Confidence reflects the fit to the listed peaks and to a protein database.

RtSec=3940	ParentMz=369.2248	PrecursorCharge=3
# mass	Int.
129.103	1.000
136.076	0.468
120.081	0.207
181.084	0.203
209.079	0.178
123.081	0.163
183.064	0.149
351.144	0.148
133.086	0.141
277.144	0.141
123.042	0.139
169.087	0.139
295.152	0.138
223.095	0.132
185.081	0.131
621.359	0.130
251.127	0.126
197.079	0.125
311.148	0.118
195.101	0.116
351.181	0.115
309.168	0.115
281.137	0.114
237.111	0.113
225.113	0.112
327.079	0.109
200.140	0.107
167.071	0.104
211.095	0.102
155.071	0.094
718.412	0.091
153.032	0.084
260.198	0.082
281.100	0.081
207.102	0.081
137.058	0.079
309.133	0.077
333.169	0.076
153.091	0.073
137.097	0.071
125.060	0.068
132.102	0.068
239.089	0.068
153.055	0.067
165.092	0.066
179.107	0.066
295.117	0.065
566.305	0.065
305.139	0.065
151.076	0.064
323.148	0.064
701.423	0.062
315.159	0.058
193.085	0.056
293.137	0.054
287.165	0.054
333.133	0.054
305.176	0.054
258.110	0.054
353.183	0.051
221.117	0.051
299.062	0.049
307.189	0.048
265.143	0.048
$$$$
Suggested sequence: LYKEQLAKL (toss-up, 60%); alternatively none of these (toss-up, 40%)
Ions assigned:
- 132.102: y1
- 136.076: immonium Y
- 260.198: y2
- 701.423: y6

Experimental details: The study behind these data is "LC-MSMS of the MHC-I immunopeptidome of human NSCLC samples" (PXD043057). The material is from Homo sapiens. The sample: material: lung tumor tissue; clinical group: non-small cell lung carcinoma; extract: MHC class I immunoprecipitation (W6/32), eluted peptides. The peptides were measured without protease digestion. For these measurements the instrument was orbitrap.